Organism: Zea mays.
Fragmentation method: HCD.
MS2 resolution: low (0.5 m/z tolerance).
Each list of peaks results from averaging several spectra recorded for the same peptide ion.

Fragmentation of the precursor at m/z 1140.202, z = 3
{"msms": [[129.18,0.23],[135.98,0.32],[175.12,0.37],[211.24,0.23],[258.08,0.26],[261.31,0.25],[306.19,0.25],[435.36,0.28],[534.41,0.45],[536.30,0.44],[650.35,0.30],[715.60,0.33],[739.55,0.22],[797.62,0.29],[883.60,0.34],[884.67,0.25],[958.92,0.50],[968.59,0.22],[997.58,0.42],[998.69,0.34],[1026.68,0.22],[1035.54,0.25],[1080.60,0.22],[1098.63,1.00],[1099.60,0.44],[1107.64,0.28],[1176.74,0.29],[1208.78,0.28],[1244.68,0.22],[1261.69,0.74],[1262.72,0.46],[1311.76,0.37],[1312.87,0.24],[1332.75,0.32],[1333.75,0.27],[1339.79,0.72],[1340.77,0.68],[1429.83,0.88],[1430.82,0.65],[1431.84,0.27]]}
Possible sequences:
- YPLAVRPFYTMPC[Carbamidomethyl]YDN[Deamidated]PAYTNSFDVFIR (confidence 80%)
- YPLAVRPFYTMPC[Carbamidomethyl]YDNPAYTN[Deamidated]SFDVFIR (confidence 15%)
Peaks accounted for under the best match: 175.12 y1 | 261.31 b2 | 435.36 y3 | 534.41 y4 | 715.60 y12++ | 797.62 b7 | 883.60 y7 | 997.58 y8 | 998.69 y8 isotope | 1080.60 y9-H2O | 1098.63 y9 | 1099.60 y9 isotope | 1107.64 b9 | 1208.78 b10 | 1244.68 y10-NH3 | 1261.69 y10 | 1262.72 y10 isotope | 1311.76 y21++ | 1332.75 y11 | 1333.75 y11 isotope | 1339.79 b11 | 1340.77 b11 isotope | 1429.83 y12 | 1430.82 y12 isotope